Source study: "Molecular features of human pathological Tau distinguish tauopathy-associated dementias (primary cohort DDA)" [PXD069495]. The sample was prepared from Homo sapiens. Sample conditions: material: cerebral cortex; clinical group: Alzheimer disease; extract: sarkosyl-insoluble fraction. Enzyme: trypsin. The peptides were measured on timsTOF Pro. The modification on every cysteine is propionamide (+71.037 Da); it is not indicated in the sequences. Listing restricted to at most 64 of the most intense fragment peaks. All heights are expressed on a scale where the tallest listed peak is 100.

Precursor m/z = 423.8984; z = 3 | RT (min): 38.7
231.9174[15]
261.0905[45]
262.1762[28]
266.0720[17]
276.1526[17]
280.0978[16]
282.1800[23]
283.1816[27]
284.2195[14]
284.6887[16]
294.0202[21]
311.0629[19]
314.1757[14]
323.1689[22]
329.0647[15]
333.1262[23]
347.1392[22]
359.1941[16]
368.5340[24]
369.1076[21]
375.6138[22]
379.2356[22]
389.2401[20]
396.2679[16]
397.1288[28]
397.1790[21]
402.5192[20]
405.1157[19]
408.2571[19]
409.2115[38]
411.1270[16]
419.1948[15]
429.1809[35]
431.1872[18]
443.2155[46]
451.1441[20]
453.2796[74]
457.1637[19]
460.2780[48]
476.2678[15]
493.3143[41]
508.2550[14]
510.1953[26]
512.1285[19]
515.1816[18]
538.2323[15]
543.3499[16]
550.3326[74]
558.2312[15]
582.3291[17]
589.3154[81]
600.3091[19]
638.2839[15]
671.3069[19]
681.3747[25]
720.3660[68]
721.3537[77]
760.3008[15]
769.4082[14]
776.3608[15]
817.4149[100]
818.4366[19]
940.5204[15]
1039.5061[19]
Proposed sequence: GKGPLPMEAIEK (confidence 99%)
Matched intensity: 39%; Cleavages seen: 6 of 11; Protein's organism: Homo sapiens; Neutral mass: 1268.673 Da; Residues whose order the peaks leave open: G1-L5, E11-K12
Ions assigned: 817.4149 = y7, 589.3154 = y5, 453.2796 = b5, 550.3326 = b6, 720.3660 = y6, 460.2780 = y4, 443.2155 = int(EAIE), 409.2115 = y7++, 429.1809 = int(PMEA), 681.3747 = b7, 323.1689 = b4-NH3, 389.2401 = y3, 671.3069 = int(PMEAIE), 276.1526 = y2